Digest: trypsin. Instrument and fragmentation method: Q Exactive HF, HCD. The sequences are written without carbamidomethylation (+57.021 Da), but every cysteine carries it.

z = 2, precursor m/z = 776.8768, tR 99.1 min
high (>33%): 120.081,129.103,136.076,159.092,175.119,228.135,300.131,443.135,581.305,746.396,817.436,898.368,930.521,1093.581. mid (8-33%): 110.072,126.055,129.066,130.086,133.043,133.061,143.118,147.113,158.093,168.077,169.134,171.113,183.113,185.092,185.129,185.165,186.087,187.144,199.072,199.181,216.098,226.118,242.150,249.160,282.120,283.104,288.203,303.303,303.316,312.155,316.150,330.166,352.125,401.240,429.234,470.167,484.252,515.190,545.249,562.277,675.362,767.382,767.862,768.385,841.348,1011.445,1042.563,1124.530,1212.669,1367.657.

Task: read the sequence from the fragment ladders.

The precursor m/z of 776.8768 at charge 2+ translates to a neutral mass of 1551.739 Da.

With water plus a proton (19.018) as the starting point, the y ladder from the C-terminus reads:
y1 175.119: +156.101 = R
y2 288.203: +113.084 = L/I
y4 562.277: +274.074 = a gap (could be C(+57.02) + N, in either order)
y5 675.362: +113.085 = L/I
y6 746.396: +71.034 = A
y7 817.436: +71.040 = A
y8 930.521: +113.085 = L/I
y9 1093.581: +163.060 = Y
y11 1367.657: +274.076 = a gap (could be C(+57.02) + N, in either order)
Difference between MH+ and the last y ion: 185.09 = a gap (could be A + N, or G + Q, in either order)

b ladder from the N-terminus, baseline proton = 1.007:
b2 186.087: +185.080 = a gap (could be A + N, or G + Q, in either order)
b3 300.131: +114.044 = N

The complement of y 1093.581 lies 160.04 from b 300.131: C(+57.02)

Partial sequence: {185.080}NCYLAAL{274.074}LR. Any L could be I.

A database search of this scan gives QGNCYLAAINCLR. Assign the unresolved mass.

185.080 = QG (calculated 185.080)
274.074 = NC(+57.02) (calculated 274.074)
The whole peptide comes to 1551.729 Da, against 1551.739 measured.

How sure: high, 99%
Fragment matches:
mz,ion
175.119,y_1
288.203,y_2
562.277,y_4
675.362,y_5
746.396,y_6
817.436,y_7
930.521,y_8
1093.581,y_9
1367.657,y_11
186.087,b_2
300.131,b_3
545.249,y_4-NH3
168.077,b_2-H2O
282.120,b_3-H2O
283.104,b_3-NH3
443.135,b_4-NH3
158.093,a_2
767.862,prec-H2O++
133.043,imm. C(cam)
136.076,imm. Y